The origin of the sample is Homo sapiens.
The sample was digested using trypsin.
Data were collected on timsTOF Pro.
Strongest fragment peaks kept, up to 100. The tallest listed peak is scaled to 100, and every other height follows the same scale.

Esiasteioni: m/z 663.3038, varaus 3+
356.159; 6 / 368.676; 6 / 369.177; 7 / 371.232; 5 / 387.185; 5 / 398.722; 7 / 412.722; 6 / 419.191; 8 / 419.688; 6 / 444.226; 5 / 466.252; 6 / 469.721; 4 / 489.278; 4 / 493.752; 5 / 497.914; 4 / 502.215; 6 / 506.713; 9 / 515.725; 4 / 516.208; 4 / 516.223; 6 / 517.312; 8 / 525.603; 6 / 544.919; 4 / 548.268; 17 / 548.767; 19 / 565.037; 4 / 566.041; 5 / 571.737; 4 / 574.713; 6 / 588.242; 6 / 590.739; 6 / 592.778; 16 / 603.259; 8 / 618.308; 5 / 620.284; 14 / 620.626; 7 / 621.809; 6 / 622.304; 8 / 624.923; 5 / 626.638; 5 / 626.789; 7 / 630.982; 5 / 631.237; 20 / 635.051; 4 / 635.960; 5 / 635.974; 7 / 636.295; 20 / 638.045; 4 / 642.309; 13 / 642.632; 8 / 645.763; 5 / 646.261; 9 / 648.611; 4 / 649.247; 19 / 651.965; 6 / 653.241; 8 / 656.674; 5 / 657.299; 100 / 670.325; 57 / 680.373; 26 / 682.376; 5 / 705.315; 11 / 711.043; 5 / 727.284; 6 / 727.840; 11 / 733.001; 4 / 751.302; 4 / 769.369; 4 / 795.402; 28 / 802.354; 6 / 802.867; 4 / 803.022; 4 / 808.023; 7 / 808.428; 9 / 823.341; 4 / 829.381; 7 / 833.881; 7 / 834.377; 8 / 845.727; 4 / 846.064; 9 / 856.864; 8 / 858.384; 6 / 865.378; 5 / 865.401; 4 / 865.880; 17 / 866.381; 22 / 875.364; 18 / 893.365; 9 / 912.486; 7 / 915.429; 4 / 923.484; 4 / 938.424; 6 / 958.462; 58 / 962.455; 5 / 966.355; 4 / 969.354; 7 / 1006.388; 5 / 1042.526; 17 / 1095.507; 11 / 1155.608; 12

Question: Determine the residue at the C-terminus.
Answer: R = arginine.

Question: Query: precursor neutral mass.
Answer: Mass (neutral) 1986.890 Da, computed as (m/z − 1.00728) × 3.

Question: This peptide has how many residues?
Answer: It has 15 residues.

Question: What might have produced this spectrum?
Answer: EKEM(+15.99)DPFHYDYQTLR [99%]

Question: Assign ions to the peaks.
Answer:
b3-H2O 369.177
b3 387.185
b8-H2O^2+ 506.713
b8^2+ 515.725
b4-H2O 516.208
y4 517.312
y8^2+ 548.268
y8^2+ 13C 548.767
b9-H2O^2+ 588.242
y14^3+ 620.284
y9^2+ 621.809
b5-H2O 631.237
b10-H2O^2+ 645.763
b10-NH3^2+ 646.261
b5 649.247
precursor-H2O^3+ 657.299
y10^2+ 670.325
y5 680.373
b11-H2O^2+ 727.284
y11^2+ 727.840
y6 795.402
internal PFHYDY 823.341
y13-CH4SO^2+ 833.881
y13-CH4SO^2+ 13C 834.377
y13-H2O^2+ 856.864
a7 865.378
y13^2+ 865.880
y13^2+ 13C 866.381
b7-H2O 875.364
b7 893.365
y7 958.462
y8 1095.507